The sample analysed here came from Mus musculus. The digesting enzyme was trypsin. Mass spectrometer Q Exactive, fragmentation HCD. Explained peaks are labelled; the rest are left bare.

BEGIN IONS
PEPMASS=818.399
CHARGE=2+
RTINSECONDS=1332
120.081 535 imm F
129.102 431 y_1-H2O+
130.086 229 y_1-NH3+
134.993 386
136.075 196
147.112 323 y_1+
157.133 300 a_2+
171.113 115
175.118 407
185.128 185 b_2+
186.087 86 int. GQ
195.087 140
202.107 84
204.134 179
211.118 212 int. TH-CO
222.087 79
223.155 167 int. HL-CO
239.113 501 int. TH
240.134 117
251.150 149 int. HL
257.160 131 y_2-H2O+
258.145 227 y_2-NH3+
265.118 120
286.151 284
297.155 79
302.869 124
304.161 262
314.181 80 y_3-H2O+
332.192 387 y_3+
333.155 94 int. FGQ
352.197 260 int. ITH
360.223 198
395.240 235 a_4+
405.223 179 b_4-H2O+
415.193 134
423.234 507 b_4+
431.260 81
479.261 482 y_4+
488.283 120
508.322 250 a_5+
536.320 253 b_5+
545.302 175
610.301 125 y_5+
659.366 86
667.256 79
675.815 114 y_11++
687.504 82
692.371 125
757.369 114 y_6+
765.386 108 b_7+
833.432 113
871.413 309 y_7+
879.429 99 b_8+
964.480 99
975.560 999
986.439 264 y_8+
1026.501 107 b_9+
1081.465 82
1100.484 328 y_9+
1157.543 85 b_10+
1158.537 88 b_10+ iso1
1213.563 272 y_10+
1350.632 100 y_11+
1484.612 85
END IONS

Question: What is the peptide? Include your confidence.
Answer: AITHLNN[Deamidated]NFMFGQK (0.98)

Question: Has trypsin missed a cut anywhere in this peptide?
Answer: Missed sites: 0.

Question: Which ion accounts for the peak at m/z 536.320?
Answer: That's b_5+ at m/z 536.320, in other words the first 5 residues (AITHL), charge 1+.

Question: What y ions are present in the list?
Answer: y1, y3, y4, y5, y6, y7, y8, y9, y10 and y11.